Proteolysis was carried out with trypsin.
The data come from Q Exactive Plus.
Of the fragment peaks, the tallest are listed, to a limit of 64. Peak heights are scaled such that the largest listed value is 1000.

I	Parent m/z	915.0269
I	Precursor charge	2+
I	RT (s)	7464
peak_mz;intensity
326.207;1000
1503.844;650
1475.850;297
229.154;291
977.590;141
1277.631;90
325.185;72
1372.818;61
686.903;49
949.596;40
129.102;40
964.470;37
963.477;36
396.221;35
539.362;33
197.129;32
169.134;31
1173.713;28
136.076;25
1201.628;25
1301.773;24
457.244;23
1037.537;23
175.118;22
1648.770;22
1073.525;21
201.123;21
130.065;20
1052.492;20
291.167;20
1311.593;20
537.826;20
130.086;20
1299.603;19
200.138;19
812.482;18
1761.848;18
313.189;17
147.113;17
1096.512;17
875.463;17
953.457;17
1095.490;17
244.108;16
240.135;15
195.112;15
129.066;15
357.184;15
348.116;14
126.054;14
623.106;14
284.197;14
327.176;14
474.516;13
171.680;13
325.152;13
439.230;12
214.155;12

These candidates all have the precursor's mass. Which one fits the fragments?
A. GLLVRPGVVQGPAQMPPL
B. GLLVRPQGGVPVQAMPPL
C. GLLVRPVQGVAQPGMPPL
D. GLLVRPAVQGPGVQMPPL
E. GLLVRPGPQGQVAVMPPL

The answer is B. Matched b and y ions: 10 for A, 12 for B, 8 for C, 8 for D and 8 for E.

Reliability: high, 99%
Peak identities:
- VP-CO internal, 169.134
- PP internal, 195.112
- VP internal, 197.129
- y2+, 229.154
- b3+, 284.197
- PVQ internal, 325.185
- y3+, 326.207
- PVQA internal, 396.221
- PQGGV internal, 439.230
- y4+, 457.244
- b11++, 537.826
- b5+, 539.362
- b14++, 686.903
- a10+, 949.596
- b10+, 977.590
- b12+, 1173.713
- b13+, 1301.773
- b14+, 1372.818
- a15+, 1475.850
- b15+, 1503.844